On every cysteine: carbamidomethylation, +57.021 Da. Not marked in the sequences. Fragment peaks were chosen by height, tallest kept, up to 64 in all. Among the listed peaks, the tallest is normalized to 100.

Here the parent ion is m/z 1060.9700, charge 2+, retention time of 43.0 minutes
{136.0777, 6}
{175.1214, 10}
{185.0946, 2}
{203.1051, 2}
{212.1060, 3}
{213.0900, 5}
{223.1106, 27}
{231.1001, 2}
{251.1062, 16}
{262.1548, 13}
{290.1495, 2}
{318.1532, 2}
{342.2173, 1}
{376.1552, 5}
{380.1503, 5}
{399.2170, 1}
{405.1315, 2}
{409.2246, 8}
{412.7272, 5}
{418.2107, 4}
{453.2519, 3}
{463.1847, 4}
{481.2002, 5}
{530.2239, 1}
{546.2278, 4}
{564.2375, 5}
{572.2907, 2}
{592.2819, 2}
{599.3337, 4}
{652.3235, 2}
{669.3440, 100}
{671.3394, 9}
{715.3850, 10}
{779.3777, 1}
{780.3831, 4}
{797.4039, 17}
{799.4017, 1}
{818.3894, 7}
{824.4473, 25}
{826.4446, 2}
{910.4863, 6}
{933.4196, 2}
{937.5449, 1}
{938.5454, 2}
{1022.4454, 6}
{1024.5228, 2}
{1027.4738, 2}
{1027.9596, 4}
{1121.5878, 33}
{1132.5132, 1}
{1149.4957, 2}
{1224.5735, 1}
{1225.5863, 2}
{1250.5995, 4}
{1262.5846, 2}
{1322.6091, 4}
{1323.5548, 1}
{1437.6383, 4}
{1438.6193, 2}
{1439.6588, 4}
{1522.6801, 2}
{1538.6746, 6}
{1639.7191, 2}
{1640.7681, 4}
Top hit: [Acetyl]-SYETTTDCPNLQPYFSR (confident)
Mods: acetylation on the N-terminus
Precursor error: +4.6 ppm
Intensity explained: 51%
Bonds covered: 8 of 16
From protein: Gamma-crystallin C (CRYGC, P07315)
Location: 16-32
Assignments: 175.1214 is y1 | 262.1548 is y2 | 409.2246 is y3 | 572.2907 is y4 | 669.3440 is y5 | 797.4039 is y6 | 910.4863 is y7 | 1121.5878 is y9 | 652.3235 is y5-NH3 | 780.3831 is y6-NH3 | 185.0946 is internal TT-H2O | 203.1051 is internal TT | 212.1060 is internal PN | 213.0900 is internal ET-H2O | 231.1001 is internal ET | 453.2519 is internal PNLQ | 136.0777 is imm Y

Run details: The biological source of the sample is Homo sapiens. Proteins were proteolysed with trypsin. Fragmentation was carried out by HCD.